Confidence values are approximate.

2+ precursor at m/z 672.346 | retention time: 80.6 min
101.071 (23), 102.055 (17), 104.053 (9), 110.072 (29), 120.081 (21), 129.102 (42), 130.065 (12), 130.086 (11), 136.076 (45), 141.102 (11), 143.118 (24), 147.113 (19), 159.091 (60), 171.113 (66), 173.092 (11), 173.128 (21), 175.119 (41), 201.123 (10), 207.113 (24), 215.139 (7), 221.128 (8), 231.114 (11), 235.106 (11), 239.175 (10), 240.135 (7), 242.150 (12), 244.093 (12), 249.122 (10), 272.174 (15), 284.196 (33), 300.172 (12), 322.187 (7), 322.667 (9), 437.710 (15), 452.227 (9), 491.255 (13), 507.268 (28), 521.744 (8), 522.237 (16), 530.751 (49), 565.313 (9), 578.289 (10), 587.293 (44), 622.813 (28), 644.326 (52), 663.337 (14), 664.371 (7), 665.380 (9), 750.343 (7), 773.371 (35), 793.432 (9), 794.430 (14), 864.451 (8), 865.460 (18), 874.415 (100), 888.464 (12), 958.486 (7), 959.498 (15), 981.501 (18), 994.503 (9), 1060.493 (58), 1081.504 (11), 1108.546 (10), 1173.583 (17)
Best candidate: VALWTEHGQFR
Confidence: 0.99
Other candidates: n/a
Modified residues: none; Chemical formula: C62H90N18O16; Calculated monoisotopic mass: 1342.6782 Da; Intensity explained: 63%; Taxon: Homo sapiens; Neutral mass: 1342.677 Da
Assigned peaks: imm. Q 101.07 | imm. E 102.06 | imm. H 110.07 | imm. F 120.08 | a2+ 143.12 | imm. W 159.09 | b2+ 171.11 | y1+ 175.12 | internal LW-CO 272.17 | b3+ 284.20 | internal LW 300.17 | y2+ 322.19 | y5++ 322.67 | y7++ 437.71 | y4+ 507.27 | y8-H2O++ 521.74 | y8-NH3++ 522.24 | y8++ 530.75 | y9-H2O++ 578.29 | y9++ 587.29 | y10++ 622.81 | y5+ 644.33 | precursor-H2O++ 663.34 | y6+ 773.37 | y7+ 874.42 | y8+ 1060.49 | y9+ 1173.58

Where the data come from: The study's record names Homo sapiens and Mus musculus. Digestion: trypsin. Instrument for these spectra: Q Exactive.